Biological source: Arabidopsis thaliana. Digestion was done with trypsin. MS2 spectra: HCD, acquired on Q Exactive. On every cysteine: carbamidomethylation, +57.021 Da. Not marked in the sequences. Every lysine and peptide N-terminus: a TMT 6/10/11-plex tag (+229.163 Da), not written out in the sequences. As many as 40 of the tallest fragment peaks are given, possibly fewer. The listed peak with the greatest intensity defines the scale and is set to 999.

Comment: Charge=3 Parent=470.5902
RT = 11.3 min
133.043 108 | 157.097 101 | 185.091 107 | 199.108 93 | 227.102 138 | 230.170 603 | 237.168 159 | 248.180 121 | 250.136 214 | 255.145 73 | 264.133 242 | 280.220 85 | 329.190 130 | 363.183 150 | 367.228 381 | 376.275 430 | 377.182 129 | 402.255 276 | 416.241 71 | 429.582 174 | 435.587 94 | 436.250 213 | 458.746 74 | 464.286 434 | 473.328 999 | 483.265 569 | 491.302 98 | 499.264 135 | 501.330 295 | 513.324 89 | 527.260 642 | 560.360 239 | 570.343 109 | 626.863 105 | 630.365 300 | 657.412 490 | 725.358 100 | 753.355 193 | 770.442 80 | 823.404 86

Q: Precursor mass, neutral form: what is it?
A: Using (m/z − 1.00728) × 3, the mass is 1408.749 Da.

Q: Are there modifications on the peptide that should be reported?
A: Negative.

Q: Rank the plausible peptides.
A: HCPEPSPK
ID confidence: 99%
Not ruled out: none in contention

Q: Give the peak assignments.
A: {"376.275": "y1", "473.328": "y2", "237.168": "y2^2", "560.360": "y3", "657.412": "y4", "367.228": "b1", "527.260": "b2", "264.133": "b2^2", "753.355": "b4", "377.182": "b4^2", "499.264": "a2", "725.358": "a4", "157.097": "internal PS-CO", "185.091": "internal PS", "199.108": "internal PE-CO", "227.102": "internal PE", "133.043": "Imm-C(cam)", "230.170": "whole tag"}

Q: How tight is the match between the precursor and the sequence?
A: m/z calculated: 470.5919. Resulting error: -3.6 ppm.

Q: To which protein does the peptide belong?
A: Probable methyltransferase PMT23 (At2g40280, Q9SIZ3), residues 116 to 123; number of other genes with the same peptide: 4.

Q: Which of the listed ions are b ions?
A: b1, b2 and b4.